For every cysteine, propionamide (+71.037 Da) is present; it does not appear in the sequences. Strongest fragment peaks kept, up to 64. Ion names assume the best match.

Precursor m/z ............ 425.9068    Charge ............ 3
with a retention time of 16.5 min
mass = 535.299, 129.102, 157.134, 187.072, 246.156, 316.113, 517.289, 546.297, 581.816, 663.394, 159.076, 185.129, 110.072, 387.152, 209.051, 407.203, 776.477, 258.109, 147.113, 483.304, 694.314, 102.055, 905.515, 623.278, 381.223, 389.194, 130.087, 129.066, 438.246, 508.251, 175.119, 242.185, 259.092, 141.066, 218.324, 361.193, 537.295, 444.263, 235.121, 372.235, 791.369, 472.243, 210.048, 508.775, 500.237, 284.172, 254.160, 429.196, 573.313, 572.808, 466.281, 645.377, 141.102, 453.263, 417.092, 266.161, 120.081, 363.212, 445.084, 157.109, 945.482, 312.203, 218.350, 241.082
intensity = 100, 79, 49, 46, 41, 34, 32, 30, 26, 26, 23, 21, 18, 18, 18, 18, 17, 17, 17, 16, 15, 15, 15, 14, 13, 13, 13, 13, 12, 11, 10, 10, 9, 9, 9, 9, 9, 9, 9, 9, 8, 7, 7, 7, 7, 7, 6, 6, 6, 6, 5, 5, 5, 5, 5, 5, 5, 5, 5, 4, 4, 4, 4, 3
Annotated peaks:
- y1, 147.113
- y2, 284.172
- y3, 381.223
- y4, 438.246
- y5, 535.299
- y6, 663.394
- y7, 776.477
- y8, 905.515
- y8++, 453.263
- y10++, 546.297
- y11++, 581.816
- b2, 185.129
- b5, 500.237
- y1-H2O, 129.102
- y1-NH3, 130.087
- y2-H2O, 266.161
- y3-H2O, 363.212
- y8-H2O++, 444.263
- y9-H2O++, 508.775
- y10-H2O++, 537.295
- y11-H2O++, 572.808
- a2, 157.134
- a5, 472.243
- internal AG, 129.066
- internal GE-CO, 159.076
- internal GE, 187.072
- internal PH, 235.121
- internal EE-H2O, 241.082
- internal LK, 242.185
- internal AGE, 258.109
- internal EE, 259.092
- internal GEE, 316.113
- internal AGEE, 387.152
- internal PGPH, 389.194
- internal GEEL, 429.196
- E immonium, 102.055
- H immonium, 110.072
- y11-H2O++ M+1, 573.313
Sequences that fit:
- LAGEELKPGPHK - secure
PTMs: none
Calculated monoisotopic mass: 1274.6983 Da
Bonds covered: 10 of 11
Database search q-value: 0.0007
Neutral mass: 1274.699 Da
Cleavage: one end was not made by the enzyme
Order taken from the database: G3-E4

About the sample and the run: Proteolytic enzyme: trypsin. Tandem mass spectra were obtained on Q Exactive.